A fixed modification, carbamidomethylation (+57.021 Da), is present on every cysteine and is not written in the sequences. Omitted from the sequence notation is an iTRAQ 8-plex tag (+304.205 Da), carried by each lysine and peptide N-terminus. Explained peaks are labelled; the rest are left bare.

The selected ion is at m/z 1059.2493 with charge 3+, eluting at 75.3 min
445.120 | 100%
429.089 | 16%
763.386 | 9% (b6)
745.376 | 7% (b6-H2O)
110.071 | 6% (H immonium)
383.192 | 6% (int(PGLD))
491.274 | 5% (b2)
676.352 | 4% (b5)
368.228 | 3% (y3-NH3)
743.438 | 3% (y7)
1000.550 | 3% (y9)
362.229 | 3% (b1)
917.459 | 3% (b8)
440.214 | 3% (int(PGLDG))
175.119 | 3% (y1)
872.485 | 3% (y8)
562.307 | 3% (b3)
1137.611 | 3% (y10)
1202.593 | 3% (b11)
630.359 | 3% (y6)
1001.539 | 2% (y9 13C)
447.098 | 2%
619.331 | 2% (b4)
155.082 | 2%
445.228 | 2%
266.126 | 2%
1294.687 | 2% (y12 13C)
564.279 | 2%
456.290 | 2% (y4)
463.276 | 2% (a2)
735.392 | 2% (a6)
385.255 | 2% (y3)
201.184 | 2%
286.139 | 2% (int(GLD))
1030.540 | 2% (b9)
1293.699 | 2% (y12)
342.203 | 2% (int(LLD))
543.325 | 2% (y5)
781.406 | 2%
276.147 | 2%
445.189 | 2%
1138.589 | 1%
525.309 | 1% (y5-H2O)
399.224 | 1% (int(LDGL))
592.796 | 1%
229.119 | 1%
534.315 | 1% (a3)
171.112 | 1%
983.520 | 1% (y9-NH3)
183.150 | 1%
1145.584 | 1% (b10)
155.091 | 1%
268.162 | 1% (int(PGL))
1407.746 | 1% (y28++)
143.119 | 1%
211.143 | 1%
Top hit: GEAGGSPGLDGLLDLLLGVHQELSSAPLR
Match confidence: 99%
Other candidates: nothing close
Mods: only the fixed ones | Molecular formula: C132[13C]7H231N38[15N]O45 | Calculated mass: 3174.7191 Da | Error: +2.2 ppm | Share of listed intensity explained: 42% | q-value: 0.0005 | From protein: non-specific serine/threonine protein kinase (Cdc42bpg, D3Z837) | Position in protein: 14-42 | Stretches of unproven order: P7-G8, L12-L17, G18-V19, P27-L28

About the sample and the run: This sample is of Rattus rattus origin. Digestion: trypsin. Acquisition details: instrument LTQ Orbitrap Velos, fragmentation HCD.